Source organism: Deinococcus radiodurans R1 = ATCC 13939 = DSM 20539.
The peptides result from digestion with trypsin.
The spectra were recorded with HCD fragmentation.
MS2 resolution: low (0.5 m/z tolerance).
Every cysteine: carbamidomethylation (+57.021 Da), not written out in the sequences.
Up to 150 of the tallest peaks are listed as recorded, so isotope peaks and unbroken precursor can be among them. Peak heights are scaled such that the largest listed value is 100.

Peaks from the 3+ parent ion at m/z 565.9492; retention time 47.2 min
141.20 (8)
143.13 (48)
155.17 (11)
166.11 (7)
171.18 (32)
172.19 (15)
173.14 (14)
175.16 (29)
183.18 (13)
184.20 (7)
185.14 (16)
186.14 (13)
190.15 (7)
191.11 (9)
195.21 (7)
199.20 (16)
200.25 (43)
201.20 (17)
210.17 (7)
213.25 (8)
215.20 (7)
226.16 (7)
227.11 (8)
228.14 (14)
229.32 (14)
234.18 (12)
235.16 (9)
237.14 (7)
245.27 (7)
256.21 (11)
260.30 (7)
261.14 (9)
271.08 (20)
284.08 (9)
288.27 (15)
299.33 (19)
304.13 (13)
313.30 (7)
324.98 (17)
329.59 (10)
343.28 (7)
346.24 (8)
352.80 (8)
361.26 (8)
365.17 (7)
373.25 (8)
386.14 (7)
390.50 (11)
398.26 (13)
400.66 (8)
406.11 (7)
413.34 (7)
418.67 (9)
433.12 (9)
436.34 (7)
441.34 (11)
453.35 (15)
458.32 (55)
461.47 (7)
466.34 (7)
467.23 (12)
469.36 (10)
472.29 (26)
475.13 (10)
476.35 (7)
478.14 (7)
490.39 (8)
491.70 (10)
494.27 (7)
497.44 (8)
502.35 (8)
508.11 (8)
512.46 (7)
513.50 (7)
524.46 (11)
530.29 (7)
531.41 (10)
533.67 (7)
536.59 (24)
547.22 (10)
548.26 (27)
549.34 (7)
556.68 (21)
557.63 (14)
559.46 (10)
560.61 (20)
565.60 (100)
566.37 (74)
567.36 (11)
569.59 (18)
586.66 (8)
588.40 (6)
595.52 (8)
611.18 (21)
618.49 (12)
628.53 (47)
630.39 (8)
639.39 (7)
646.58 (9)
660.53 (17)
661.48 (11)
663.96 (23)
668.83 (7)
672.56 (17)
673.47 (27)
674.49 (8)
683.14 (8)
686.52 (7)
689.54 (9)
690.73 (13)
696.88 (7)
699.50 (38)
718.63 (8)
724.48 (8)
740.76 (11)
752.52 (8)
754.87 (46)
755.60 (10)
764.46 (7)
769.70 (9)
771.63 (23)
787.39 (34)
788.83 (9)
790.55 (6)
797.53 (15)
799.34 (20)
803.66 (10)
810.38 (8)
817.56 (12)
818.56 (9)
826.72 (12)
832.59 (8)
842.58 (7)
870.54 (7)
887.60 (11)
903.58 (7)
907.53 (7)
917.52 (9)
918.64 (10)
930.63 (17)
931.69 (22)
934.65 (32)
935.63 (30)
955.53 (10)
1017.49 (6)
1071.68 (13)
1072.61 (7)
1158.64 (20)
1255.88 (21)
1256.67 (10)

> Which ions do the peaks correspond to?
175.16,y1 +R
361.26,y2 +W
458.32,y3 +P
673.47,y5 +SQ
787.39,y6 +N
934.65,y7 +F
1071.68,y8 +H
536.59,y8++
1158.64,y9 +S
628.53,y10++ +P
663.96,y11++ +A
699.50,y12++ +A
799.34,y14++ +AQ
171.18,b2 +VA
299.33,b3 +Q
441.34,b5 +AA
313.30,b7++ +PS
512.46,b10++ +HFN
343.28,y2-H2O
143.13,a2
674.49,y5 13C
1072.61,y8 13C

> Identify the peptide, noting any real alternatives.
VAQAAPSHFNSQPWR
Est. probability: 99%